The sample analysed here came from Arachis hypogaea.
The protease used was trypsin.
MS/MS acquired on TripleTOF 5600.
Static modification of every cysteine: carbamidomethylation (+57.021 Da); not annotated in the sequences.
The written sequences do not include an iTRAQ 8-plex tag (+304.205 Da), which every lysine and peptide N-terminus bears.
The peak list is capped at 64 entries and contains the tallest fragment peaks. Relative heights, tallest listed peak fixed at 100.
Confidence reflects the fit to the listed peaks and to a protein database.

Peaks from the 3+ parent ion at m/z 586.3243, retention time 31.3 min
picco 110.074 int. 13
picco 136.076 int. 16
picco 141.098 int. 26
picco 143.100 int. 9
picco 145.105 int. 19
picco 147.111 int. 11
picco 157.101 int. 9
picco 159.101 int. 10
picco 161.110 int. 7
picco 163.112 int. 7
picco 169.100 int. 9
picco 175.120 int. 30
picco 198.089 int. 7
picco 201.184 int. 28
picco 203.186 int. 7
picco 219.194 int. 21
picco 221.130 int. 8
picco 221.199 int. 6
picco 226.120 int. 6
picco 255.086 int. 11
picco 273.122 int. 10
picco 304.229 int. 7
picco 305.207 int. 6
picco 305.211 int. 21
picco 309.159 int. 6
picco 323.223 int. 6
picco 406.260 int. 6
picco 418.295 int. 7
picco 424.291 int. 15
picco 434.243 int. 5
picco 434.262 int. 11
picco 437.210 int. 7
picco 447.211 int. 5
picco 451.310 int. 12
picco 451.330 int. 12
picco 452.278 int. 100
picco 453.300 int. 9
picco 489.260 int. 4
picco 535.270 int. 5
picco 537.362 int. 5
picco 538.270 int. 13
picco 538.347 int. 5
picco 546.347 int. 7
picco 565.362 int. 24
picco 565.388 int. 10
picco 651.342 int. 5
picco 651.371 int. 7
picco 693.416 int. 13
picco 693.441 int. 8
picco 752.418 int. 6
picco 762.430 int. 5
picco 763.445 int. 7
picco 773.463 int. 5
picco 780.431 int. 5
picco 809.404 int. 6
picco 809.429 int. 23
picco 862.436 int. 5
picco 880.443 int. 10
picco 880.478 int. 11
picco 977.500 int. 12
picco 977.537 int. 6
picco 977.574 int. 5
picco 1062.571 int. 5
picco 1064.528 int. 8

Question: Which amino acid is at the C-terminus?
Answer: Arginine (R).

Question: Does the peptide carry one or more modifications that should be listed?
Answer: No, there is none to report.

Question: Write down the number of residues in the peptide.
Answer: The peptide is 13 residues long.

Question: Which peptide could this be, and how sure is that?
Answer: FIQSPAGTLTFDR (near certain)

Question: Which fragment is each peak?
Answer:
175.12 → y(1)
273.12 → y(2)-NH3
305.21 → intact tag
424.29 → a(1)
437.21 → y(3)
452.28 → b(1)
489.26 → y(9)^2
537.36 → a(2)
538.27 → y(4)
565.36 → b(2)
651.34 → y(5)
693.42 → b(3)
762.43 → b(4)-H2O
809.40 → y(7)
862.44 → y(8)-H2O
880.44 → y(8)
977.50 → y(9)
1064.53 → y(10)

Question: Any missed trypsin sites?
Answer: Count: 0.

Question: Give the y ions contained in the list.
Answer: y1, y3, y4, y5, y7, y8, y9 and y10.